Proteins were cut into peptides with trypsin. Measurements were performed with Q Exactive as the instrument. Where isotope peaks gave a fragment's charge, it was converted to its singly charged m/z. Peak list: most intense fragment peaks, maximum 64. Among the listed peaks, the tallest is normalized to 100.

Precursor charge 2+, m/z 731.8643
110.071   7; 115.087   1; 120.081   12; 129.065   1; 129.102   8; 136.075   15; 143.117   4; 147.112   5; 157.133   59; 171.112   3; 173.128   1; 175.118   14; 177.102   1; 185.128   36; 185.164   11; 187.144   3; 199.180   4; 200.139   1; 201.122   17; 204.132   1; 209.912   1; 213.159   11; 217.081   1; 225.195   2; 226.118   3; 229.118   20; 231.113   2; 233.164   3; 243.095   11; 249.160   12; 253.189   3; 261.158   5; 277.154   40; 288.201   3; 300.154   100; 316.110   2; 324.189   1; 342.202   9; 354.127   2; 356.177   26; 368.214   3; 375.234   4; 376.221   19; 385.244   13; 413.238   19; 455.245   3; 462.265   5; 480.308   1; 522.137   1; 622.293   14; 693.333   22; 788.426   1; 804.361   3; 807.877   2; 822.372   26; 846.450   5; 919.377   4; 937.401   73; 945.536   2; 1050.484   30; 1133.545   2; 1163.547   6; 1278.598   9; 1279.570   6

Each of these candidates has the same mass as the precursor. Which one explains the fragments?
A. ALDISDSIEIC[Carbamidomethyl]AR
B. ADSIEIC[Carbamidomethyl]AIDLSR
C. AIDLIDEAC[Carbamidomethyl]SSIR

AIDLIDEAC[Carbamidomethyl]SSIR, choice C. Matched b and y ion counts: 6 for A, 2 for B and 13 for C.

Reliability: confident
Assigned peaks:
b3 300.154
y8 937.401
a2 157.133
b2 185.128
y9 1050.484
y7 822.372
y6 693.333
int ID 229.118
b4 413.238
int SI 201.122
y1 175.118
y5 622.293
a4 385.244
int IDL 342.202
y11 1278.598
y4 462.265
y3 375.234
y7-H2O 804.361
y2 288.201
int DEA 316.110
int SI-CO 173.128